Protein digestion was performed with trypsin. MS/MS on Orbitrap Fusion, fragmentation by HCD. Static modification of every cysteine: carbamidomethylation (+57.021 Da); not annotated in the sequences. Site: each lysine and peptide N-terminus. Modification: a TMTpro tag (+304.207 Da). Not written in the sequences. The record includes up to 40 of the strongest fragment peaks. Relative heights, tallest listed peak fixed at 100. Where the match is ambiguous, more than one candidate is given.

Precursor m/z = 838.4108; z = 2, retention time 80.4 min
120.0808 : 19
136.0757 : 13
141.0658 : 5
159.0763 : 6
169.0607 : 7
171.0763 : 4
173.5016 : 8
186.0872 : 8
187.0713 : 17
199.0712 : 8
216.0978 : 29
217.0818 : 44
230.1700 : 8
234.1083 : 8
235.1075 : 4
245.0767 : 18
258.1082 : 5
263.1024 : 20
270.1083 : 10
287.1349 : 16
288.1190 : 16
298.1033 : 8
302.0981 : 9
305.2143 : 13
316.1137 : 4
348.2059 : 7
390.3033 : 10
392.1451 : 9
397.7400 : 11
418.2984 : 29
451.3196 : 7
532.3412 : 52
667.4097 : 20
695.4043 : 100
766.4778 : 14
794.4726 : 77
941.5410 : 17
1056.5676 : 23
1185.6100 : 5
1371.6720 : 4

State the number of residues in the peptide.
Length: 12 residues.

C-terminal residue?
Threonine [T].

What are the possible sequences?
{"LNYVFDEGEANT": "99%"}

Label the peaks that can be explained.
120.0808 = immonium F | 136.0757 = immonium Y | 159.0763 = internal EG-CO | 169.0607 = internal EG-H2O | 186.0872 = internal AN | 187.0713 = internal EG | 216.0978 = y2-H2O | 217.0818 = y2-NH3 | 234.1083 = y2 | 235.1075 = internal FD-CO | 245.0767 = internal DE | 258.1082 = internal GEA | 263.1024 = internal FD | 287.1349 = y3-H2O | 288.1190 = y3-NH3 | 298.1033 = internal EGE-H2O | 302.0981 = internal DEG | 305.2143 = intact tag | 316.1137 = internal EGE | 390.3033 = a1 | 392.1451 = internal FDE | 418.2984 = b1 | 532.3412 = b2 | 667.4097 = a3 | 695.4043 = b3 | 766.4778 = a4 | 794.4726 = b4 | 941.5410 = b5 | 1056.5676 = b6 | 1185.6100 = b7 | 1371.6720 = b9

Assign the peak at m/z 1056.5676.
The ion b6 accounts for m/z 1056.5676: the first 6 residues (LNYVFD), charge 1+.

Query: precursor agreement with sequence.
Against the calculated m/z of 838.4104, the error is +0.5 ppm.

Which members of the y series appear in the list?
y2.